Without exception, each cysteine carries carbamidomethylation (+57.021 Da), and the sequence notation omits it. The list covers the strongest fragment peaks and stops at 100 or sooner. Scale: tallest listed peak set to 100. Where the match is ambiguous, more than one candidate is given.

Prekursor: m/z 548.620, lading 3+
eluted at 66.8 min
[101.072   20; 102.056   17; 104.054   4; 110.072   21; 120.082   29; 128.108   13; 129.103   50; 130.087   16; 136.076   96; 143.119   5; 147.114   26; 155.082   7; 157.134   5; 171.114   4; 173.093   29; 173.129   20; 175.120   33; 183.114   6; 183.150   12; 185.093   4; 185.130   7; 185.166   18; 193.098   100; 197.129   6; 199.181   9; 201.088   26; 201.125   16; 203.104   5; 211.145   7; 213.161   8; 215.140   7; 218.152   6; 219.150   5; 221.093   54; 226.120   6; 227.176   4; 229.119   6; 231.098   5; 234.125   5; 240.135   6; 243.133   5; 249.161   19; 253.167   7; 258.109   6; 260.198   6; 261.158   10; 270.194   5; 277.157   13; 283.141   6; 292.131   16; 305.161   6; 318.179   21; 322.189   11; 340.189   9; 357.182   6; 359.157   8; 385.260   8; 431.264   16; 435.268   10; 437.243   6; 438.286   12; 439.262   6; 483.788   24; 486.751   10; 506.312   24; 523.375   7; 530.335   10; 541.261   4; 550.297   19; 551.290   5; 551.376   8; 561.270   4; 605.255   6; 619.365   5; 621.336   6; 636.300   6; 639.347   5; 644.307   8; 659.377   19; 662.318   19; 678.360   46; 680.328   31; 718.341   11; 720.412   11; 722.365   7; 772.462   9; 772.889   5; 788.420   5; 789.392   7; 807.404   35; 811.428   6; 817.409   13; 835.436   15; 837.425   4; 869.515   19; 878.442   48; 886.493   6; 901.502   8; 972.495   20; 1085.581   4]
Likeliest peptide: VTTEQIHDTSFPIR, 99%
Explained intensity: 18% | Cleavages seen: 9 of 13 | Protein: coproporphyrinogen oxidase (HEM13, Q59MR4) | Taxon: Candida albicans | Neutral mass: 1642.838 Da | Residues the ladder does not order: T3-Q5, S10-F11, P12-I13
Matched peaks:
* 101.072 = imm(Q)
* 102.056 = imm(E)
* 110.072 = imm(H)
* 120.082 = imm(F)
* 173.129 = a2
* 175.120 = y1
* 183.114 = b2-H2O
* 201.125 = b2
* 270.194 = y2-H2O
* 385.260 = y3
* 486.751 = y8^2
* 541.261 = b5-H2O
* 619.365 = y5
* 720.412 = y6
* 722.365 = y12^2
* 772.889 = y13^2
* 835.436 = y7
* 972.495 = y8
* 1085.581 = y9

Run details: Sample from Candida albicans. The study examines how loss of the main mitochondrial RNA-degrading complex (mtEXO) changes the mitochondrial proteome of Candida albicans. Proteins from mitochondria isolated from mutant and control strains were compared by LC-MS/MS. Sample conditions: material: isolated mitochondria; extract: FASP trypsin digest. Proteolysis was carried out with trypsin. Acquired on LTQ Orbitrap Elite with HCD.